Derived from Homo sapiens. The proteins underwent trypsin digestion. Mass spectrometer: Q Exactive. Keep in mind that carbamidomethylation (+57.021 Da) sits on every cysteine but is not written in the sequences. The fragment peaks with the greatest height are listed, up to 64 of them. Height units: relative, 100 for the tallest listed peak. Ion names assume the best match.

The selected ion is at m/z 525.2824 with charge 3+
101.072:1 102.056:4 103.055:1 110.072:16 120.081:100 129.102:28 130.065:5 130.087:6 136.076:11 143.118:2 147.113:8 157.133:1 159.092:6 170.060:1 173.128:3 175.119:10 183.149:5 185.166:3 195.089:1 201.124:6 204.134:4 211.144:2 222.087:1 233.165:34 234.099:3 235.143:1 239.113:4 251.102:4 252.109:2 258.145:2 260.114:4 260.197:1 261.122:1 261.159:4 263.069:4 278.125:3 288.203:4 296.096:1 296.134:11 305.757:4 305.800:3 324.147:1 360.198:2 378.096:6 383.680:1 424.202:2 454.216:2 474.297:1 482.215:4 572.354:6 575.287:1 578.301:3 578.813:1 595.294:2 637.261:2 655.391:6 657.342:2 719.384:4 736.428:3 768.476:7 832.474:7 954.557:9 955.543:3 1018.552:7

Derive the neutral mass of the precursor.
Neutral mass = 3 × (m/z − 1.00728) = 1572.825 Da.

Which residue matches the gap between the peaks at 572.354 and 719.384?
The interval measures 147.030 and matches methionine (M) with oxidation, residue mass 147.035.

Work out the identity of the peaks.
175.119 -> y1+ +R, 288.203 -> y2+ +L, 572.354 -> y5+ +GNI, 719.384 -> y6+ +M[Oxidation], 360.198 -> y6++, 832.474 -> y7+ +L, 1018.552 -> y8+ +W, 578.301 -> y9++ +H, 657.342 -> y11++ +GT, 261.159 -> b2+ +FL, 655.391 -> y6-CH4SO+, 768.476 -> y7-CH4SO+, 954.557 -> y8-CH4SO+, 233.165 -> a2+, 239.113 -> TH internal, 278.125 -> GTH-H2O internal, 296.134 -> GTH internal, 324.147 -> HW internal, 482.215 -> GTHW internal, 110.072 -> H immonium, 120.081 -> F immonium, 159.092 -> W immonium

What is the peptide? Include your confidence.
FLGTHWLM[Oxidation]GNILR, 0.99

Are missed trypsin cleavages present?
No missed sites.